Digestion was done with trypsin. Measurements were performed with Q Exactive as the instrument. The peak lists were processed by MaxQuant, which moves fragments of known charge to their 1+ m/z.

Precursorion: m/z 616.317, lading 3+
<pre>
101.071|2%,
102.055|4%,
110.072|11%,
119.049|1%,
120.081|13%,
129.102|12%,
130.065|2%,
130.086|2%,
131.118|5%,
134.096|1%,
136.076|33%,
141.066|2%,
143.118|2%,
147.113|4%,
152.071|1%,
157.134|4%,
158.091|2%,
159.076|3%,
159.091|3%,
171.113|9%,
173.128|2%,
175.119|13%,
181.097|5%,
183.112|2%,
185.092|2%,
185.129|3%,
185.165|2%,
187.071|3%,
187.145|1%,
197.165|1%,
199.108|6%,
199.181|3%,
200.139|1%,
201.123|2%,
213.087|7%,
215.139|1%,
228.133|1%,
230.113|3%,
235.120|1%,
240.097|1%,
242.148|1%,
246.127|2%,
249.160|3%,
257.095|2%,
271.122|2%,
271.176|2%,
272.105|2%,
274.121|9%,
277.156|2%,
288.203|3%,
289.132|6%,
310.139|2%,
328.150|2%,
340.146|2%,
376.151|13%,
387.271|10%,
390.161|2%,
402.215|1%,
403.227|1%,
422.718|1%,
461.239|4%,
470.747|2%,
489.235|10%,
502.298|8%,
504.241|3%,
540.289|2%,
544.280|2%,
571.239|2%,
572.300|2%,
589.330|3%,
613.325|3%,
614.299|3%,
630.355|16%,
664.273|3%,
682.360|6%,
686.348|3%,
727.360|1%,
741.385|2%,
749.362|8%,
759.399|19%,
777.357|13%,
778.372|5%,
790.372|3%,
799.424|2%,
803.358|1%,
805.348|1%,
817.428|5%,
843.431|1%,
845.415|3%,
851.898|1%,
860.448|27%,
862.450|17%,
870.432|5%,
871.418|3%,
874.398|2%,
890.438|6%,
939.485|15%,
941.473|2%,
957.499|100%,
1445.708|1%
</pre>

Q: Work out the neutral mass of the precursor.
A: With 1.00728 as the proton mass, (m/z − 1.00728) × 3 = 1845.929 Da.

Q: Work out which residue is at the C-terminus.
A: Residue: arginine (R).

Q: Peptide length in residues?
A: A total of 15 residues.

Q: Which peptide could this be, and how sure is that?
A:
  IC(+57.02)KPDYLPTEQDVLR - 99%

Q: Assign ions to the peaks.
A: 957.499 -> y8, 136.076 -> imm. Y, 860.448 -> y7, 759.399 -> y6, 862.450 -> a7, 630.355 -> y5, 939.485 -> y8-18, 175.119 -> y1, 376.151 -> PDY internal, 777.357 -> b6, 387.271 -> y3, 489.235 -> PDYL internal, 274.121 -> b2, 171.113 -> PT-28 internal, 749.362 -> a6, 502.298 -> y4, 213.087 -> PD internal, 289.132 -> C(+57.02)K internal, 890.438 -> b7, 199.108 -> PT internal, 181.097 -> PT-18 internal, 102.055 -> imm. E, 249.160 -> YL-28 internal, 288.203 -> y2, 504.241 -> KPDY internal, 614.299 -> b5, 613.325 -> y5-17, 741.385 -> y6-18, 310.139 -> PTE-18 internal, 101.071 -> imm. Q, 246.127 -> a2, 185.092 -> PD-28 internal, 328.150 -> PTE internal, 158.091 -> y1-17, 277.156 -> YL internal, 271.176 -> y2-17, 1445.708 -> y12, 402.215 -> b3